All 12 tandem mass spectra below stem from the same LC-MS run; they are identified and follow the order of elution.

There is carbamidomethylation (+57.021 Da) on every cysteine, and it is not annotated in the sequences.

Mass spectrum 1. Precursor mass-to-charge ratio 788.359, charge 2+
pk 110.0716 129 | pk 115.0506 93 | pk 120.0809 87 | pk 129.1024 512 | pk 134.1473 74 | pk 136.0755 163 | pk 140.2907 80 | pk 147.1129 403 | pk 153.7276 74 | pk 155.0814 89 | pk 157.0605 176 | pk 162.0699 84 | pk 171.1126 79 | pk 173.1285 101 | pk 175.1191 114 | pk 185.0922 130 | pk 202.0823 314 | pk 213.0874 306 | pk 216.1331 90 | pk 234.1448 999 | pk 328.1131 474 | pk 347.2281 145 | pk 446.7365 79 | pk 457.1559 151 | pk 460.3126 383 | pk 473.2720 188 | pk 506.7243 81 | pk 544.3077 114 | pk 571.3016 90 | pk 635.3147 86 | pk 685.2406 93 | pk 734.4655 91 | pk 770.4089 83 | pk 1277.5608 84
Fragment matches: y1-H2O+ (129.1024), y1+ (147.1129), b2+ (202.0823), y2-H2O+ (216.1331), y2+ (234.1448), internal PDD (328.1131), y3+ (347.2281), internal PDDE (457.1559), y4+ (460.3126), internal PDDENN (685.2406)
Hits: {"SNPDDENNTELISK": "probable, 90%"}

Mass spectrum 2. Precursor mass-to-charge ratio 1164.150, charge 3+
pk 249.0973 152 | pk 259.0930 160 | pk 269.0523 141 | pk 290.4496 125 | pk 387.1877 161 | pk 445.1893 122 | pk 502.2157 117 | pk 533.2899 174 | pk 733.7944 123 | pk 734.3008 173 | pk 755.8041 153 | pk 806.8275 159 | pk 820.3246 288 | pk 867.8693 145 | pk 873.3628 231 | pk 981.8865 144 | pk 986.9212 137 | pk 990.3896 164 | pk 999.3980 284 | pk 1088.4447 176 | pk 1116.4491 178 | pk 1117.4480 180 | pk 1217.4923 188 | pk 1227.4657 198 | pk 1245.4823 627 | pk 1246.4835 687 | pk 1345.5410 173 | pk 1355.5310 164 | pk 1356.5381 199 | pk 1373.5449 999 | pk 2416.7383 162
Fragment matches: internal EE (259.0930), y3-H2O+ (387.1877), y7-NH3++ (445.1893), internal EEDK (502.2157), y4+ (533.2899), b12++ (755.8041), b13++ (820.3246), b14-H2O++ (867.8693), b7+ (873.3628), b16-NH3++ (990.3896), a9+ (1088.4447), b9+ (1116.4491), b9+ 13C (1117.4480), a10+ (1217.4923), b10-H2O+ (1227.4657), b10+ (1245.4823), b10+ 13C (1246.4835), a11+ (1345.5410), b11-H2O+ (1355.5310), b22++ (1356.5381), b11+ (1373.5449)
Hits: {"EAEREEENEEQHELEDVNDEEEEDKEEK picked at isotope +2": "probable, 90%"}

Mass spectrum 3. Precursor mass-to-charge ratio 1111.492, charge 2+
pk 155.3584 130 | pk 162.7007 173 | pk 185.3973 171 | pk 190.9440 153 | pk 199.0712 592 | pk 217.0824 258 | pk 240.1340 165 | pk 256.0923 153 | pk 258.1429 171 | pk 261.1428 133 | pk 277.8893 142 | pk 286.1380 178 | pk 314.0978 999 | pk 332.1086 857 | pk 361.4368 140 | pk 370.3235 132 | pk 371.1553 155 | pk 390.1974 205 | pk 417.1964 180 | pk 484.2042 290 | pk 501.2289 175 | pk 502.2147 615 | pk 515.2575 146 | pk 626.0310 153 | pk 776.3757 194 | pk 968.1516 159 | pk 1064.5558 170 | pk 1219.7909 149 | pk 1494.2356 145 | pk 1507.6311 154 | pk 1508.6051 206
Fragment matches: b2-H2O+ (199.0712), b2+ (217.0824), y2-H2O+ (258.1429), internal DIG (286.1380), b3-H2O+ (314.0978), b3+ (332.1086), y3+ (390.1974), b5-H2O+ (484.2042), y4-H2O+ (501.2289), b5+ (502.2147), y6+ (776.3757), y13+ (1507.6311)
Hits: {"DTDIGLVNDDANSDEKENEK picked at isotope +1": "probable, 90%"}

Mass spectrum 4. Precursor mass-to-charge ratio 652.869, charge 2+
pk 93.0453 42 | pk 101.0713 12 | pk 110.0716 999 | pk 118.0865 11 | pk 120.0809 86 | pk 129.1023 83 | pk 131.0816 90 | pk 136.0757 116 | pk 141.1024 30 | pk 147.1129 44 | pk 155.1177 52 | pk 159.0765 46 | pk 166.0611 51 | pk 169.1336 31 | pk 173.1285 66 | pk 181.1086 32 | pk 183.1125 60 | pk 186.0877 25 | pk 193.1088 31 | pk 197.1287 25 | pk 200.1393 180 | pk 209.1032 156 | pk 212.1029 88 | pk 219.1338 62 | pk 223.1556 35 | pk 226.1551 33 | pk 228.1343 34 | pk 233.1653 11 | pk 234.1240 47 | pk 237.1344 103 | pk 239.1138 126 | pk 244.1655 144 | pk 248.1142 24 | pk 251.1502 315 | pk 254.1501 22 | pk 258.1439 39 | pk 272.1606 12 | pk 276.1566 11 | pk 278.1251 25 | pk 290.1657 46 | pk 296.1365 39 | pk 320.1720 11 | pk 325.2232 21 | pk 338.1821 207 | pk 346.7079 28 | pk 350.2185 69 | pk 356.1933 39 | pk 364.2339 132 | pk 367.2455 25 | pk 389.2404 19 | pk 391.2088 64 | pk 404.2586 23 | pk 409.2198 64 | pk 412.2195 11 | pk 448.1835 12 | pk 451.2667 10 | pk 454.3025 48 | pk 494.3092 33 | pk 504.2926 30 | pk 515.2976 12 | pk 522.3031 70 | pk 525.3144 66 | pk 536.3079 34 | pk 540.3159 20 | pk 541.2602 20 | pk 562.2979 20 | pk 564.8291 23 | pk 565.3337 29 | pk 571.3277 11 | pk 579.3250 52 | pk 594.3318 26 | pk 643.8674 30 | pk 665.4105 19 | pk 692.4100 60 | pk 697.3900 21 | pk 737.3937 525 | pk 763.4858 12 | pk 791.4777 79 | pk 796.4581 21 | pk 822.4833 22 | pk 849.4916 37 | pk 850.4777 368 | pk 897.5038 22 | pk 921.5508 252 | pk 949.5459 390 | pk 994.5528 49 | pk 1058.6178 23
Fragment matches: y1-H2O+ (129.1023), y1+ (147.1129), a2+ (169.1336), b2+ (197.1287), y2-H2O+ (226.1551), y2+ (244.1655), y4+ (454.3025), y5-H2O+ (565.3337), y6+ (697.3900), y7+ (796.4581), y8+ (897.5038), y9+ (994.5528)
Hits: {"VPNPTVNEPLPK": "probable, 85%"}

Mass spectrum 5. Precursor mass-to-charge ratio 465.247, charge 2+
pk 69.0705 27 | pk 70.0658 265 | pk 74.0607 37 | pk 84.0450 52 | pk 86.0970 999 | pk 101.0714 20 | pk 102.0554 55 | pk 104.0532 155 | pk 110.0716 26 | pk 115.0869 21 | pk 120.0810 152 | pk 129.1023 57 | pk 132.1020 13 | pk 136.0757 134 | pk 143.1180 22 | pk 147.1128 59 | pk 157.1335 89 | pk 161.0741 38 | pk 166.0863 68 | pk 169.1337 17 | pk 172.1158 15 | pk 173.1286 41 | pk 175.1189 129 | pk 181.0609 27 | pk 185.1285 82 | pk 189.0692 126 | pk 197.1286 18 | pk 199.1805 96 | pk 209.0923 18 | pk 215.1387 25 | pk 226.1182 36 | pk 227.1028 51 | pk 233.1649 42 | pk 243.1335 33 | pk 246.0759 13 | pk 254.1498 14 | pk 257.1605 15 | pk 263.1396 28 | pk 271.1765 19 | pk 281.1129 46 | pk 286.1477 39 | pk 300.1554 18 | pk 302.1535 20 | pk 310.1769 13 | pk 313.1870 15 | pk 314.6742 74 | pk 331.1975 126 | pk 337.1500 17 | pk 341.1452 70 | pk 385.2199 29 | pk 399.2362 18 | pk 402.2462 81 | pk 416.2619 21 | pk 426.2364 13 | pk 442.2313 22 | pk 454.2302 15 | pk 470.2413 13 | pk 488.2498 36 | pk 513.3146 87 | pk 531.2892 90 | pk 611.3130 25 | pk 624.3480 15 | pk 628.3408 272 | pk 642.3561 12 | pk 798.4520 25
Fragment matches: immonium P (70.0658), immonium E-H2O (84.0450), immonium L/I (86.0970), immonium E (102.0554), immonium M (104.0532), a2+ (161.0741), y1+ (175.1189), b2+ (189.0692), internal PE-H2O (209.0923), internal PE (227.1028), y2-NH3+ (271.1765), b3+ (302.1535), y5++ (314.6742), internal PEN (341.1452), y3-NH3+ (385.2199), y3+ (402.2462), internal IPEN (454.2302), y4+ (531.2892), y5-NH3+ (611.3130), y5+ (628.3408), y7+ (798.4520)
Hits: {"MGIPENLR": "secure, 99%"}

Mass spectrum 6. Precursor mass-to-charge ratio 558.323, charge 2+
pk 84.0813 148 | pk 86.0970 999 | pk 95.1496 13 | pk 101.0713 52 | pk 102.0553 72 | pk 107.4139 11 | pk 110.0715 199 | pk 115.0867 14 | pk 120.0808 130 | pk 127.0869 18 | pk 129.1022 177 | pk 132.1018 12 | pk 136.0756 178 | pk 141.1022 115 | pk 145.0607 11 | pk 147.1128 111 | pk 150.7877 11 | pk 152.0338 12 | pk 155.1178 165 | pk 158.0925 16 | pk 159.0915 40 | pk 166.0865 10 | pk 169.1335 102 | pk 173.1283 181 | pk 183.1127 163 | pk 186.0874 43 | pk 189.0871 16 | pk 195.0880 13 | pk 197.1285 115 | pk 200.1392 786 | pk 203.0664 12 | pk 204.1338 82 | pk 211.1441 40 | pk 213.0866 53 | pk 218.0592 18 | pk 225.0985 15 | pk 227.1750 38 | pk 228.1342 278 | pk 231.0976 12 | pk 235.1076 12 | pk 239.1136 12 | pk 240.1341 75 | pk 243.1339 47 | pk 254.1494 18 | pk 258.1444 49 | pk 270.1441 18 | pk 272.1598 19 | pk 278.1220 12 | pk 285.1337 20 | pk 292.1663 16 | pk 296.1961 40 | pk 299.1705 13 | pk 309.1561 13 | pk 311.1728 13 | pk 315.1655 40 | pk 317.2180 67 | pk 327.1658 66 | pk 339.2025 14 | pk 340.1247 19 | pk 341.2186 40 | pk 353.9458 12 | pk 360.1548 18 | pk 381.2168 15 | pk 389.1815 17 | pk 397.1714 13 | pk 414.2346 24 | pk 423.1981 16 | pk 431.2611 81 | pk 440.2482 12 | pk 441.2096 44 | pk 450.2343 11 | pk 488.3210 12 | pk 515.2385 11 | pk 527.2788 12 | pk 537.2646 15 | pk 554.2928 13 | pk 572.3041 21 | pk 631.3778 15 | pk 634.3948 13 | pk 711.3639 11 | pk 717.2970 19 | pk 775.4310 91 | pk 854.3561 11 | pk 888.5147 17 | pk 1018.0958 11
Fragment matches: immonium K-NH3 (84.0813), immonium L/I (86.0970), y1-H2O+ (129.1022), internal GS (145.0607), y1+ (147.1128), a2+ (200.1392), y2+ (204.1338), internal II (227.1750), b2+ (228.1342), internal IGS-H2O (240.1341), internal IGS (258.1444), internal SIN (315.1655), y3+ (317.2180), b3+ (341.2186), b4-NH3+ (381.2168), y4-NH3+ (414.2346), y4+ (431.2611), b6-H2O+ (554.2928), b6+ (572.3041), y6+ (631.3778), y8+ (775.4310), y9+ (888.5147)
Hits: {"NIIGSSINIGK": "secure, 99%"}

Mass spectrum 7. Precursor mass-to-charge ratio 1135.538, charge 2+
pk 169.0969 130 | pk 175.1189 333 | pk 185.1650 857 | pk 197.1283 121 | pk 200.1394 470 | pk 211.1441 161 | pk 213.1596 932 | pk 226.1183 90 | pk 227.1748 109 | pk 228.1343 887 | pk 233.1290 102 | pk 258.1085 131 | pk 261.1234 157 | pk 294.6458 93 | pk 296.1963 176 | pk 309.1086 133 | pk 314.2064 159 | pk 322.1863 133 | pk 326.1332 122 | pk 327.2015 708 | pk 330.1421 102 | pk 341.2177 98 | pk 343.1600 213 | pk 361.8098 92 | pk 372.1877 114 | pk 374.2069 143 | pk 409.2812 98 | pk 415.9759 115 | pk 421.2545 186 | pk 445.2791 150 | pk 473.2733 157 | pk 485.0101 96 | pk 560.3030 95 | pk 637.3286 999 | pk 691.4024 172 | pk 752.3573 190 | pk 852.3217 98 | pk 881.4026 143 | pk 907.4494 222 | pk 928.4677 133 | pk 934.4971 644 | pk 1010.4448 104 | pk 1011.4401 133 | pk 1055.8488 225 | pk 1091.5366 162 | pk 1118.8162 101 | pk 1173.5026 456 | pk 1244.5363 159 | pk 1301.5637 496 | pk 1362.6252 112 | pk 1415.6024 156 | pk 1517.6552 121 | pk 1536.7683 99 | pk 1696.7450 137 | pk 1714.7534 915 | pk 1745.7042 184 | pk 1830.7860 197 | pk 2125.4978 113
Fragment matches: y1+ (175.1189), a2+ (185.1650), internal IN-CO (200.1394), b2+ (213.1596), internal IN (228.1343), y2+ (322.1863), b3+ (327.2015), internal INI (341.2177), internal NID (343.1600), y3+ (421.2545), y5+ (637.3286), y6+ (752.3573), y7+ (881.4026), y8+ (1010.4448), y8+ 13C (1011.4401), y9+ (1173.5026), y10+ (1244.5363), y11+ (1301.5637), y12+ (1415.6024), y15-H2O+ (1696.7450), y15+ (1714.7534), b17-H2O+ (1830.7860)
Hits: {"VINIDPTTNGAYEEDSEVFR picked at isotope +1": "secure, 99%"}

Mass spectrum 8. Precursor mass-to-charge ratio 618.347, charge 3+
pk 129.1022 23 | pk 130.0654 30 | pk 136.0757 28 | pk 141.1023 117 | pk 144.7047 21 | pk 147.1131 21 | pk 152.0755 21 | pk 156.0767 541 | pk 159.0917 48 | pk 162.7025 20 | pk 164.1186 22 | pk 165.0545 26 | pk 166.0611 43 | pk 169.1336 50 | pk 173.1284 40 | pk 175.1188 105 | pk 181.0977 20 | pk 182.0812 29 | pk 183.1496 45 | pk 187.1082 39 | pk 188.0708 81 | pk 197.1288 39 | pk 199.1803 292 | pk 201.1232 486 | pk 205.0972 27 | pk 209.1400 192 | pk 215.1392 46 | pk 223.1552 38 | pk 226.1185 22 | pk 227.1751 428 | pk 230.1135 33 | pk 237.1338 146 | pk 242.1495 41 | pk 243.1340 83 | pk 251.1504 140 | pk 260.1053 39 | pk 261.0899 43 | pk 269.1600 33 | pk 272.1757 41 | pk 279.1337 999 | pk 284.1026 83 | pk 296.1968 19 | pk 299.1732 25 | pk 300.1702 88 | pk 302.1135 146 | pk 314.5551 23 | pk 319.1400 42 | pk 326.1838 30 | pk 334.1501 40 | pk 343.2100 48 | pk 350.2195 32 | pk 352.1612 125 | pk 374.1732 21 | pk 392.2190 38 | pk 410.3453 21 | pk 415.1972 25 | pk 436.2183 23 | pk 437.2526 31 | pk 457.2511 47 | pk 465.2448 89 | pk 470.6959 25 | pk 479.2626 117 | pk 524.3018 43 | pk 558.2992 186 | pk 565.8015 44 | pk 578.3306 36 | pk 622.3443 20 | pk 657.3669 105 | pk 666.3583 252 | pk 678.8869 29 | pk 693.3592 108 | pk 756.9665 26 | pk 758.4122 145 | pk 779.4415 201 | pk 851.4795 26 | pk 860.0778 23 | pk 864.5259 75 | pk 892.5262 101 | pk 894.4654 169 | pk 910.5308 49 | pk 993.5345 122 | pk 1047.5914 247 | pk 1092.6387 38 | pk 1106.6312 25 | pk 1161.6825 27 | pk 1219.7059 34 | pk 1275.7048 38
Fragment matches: y1+ (156.0767), a2+ (201.1232), y2-H2O+ (251.1504), y2+ (269.1600), internal LHV (350.2195), internal HVD (352.1612), internal LHVD (465.2448), b4+ (479.2626), y9++ (524.3018), b5+ (578.3306), internal PVTRPD (666.3583), b12++ (678.8869), b6+ (693.3592), y7+ (851.4795), y9+ (1047.5914), y11+ (1275.7048)
Hits: {"DILHVDIPVTRPDILH": "secure, 99%"}

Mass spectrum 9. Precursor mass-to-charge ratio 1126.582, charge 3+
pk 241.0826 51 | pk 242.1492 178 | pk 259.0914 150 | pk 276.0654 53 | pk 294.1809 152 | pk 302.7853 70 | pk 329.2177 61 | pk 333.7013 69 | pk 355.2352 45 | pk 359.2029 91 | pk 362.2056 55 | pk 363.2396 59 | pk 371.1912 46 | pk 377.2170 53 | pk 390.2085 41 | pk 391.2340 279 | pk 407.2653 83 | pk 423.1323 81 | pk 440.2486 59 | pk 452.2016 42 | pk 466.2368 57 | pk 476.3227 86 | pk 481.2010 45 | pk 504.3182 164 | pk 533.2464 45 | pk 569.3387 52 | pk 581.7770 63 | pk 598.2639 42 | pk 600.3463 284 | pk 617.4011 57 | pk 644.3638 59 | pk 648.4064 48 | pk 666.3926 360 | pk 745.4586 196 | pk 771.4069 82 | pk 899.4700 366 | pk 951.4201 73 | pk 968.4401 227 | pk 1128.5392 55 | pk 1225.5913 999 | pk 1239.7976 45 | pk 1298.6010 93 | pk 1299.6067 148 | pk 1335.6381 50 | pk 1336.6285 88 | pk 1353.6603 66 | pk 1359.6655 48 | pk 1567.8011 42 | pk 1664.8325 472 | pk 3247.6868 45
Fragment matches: internal LQ (242.1492), internal PPV (294.1809), internal ILQ (355.2352), y3+ (390.2085), internal PPPV (391.2340), internal PPVI (407.2653), internal LQPT (440.2486), internal PPPVI (504.3182), y5+ (600.3463), internal PPPVIL (617.4011), internal PPVILQ (648.4064), y7+ (771.4069), y8+ (899.4700), b11-NH3+ (951.4201), b11+ (968.4401), y10+ (1128.5392), y11+ (1225.5913), y12-H2O+ (1335.6381), y12-NH3+ (1336.6285), y12+ (1353.6603), y15+ (1664.8325)
Hits: {"SNGAPTNASPAPPPVILQPTLQPNDQGNPLNTR picked at isotope +1": "probable, 90%"}

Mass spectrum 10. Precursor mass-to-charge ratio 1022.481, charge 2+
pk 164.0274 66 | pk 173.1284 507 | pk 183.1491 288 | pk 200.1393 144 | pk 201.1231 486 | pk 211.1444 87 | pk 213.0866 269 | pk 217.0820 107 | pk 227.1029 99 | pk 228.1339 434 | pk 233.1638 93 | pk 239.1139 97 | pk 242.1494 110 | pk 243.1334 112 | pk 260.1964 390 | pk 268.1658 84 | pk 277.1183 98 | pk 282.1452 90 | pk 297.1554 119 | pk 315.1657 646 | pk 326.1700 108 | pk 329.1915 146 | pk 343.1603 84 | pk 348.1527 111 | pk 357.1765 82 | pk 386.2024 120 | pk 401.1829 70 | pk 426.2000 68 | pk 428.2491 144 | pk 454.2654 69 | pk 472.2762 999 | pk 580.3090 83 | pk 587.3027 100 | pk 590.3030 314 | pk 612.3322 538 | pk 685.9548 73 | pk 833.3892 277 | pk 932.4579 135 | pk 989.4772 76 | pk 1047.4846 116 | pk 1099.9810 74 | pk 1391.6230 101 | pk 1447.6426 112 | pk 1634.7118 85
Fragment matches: a2+ (173.1284), b2+ (201.1231), internal VGA (228.1339), internal PLG (268.1658), y3+ (329.1915), internal DVGA (343.1603), internal LGEG (357.1765), y5+ (590.3030), y8+ (833.3892), y9+ (932.4579), y10+ (1047.4846), y14+ (1447.6426)
Hits: {"SIPLGEGDLDDVGADFNPGR": "probable, 90%"}

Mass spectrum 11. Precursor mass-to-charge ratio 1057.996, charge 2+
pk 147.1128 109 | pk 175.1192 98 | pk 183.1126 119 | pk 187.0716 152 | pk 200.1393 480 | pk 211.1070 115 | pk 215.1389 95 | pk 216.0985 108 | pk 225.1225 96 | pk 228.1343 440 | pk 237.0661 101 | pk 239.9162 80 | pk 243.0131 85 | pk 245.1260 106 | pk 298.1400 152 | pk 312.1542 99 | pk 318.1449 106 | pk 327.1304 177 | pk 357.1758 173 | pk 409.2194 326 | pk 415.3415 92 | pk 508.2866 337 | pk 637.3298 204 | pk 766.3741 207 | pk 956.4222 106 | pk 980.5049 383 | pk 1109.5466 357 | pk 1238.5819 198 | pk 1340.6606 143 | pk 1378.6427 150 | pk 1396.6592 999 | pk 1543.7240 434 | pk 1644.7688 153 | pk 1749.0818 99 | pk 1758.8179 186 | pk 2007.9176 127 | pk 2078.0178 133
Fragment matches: y1+ (175.1192), a2+ (200.1393), b2-NH3+ (211.1070), internal TL (215.1389), internal NT (216.0985), b2+ (228.1343), y2-NH3+ (245.1260), b3+ (357.1758), y3+ (409.2194), y4+ (508.2866), y5+ (637.3298), y6+ (766.3741), y8+ (980.5049), y9+ (1109.5466), y10+ (1238.5819), y12-H2O+ (1378.6427), y12+ (1396.6592), y13+ (1543.7240), y14+ (1644.7688), y15+ (1758.8179)
Hits: {"NLENTFGTEETLEEVFSR": "secure, 99%"}

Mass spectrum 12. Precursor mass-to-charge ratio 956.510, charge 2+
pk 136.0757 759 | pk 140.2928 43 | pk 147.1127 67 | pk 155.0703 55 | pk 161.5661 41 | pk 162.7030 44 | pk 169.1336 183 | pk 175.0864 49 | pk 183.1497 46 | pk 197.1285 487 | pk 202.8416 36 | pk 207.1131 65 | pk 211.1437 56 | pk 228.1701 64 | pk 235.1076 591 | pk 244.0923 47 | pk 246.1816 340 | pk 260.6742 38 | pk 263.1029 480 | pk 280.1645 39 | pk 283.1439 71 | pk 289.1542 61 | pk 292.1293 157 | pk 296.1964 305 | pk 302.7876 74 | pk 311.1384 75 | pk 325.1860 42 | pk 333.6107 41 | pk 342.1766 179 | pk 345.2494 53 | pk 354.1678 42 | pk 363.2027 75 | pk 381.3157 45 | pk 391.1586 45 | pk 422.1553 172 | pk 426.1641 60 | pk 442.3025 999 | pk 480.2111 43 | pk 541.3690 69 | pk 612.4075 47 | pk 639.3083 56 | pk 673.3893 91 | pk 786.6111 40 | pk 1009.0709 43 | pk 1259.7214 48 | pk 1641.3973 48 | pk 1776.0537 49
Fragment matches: immonium Y (136.0757), y1+ (147.1127), internal VP-CO (169.1336), internal VP (197.1285), y2-H2O+ (228.1701), a2+ (235.1076), y2+ (246.1816), b2+ (263.1029), internal FY-CO (283.1439), internal YAG (292.1293), internal VPV (296.1964), internal FY (311.1384), y3+ (345.2494), internal YEE (422.1553), b3+ (426.1641), y4+ (442.3025), y5+ (541.3690), y6+ (612.4075), y11+ (1259.7214)
Hits: {"DFYAGVYEELLAVPVVK": "secure, 99%"}

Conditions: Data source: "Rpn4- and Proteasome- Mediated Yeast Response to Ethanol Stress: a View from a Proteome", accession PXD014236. Organism of origin: Saccharomyces cerevisiae. Conditions of this sample: medium: YPD. Enzymatic digestion was performed using trypsin. Spectra were acquired on Q Exactive HF.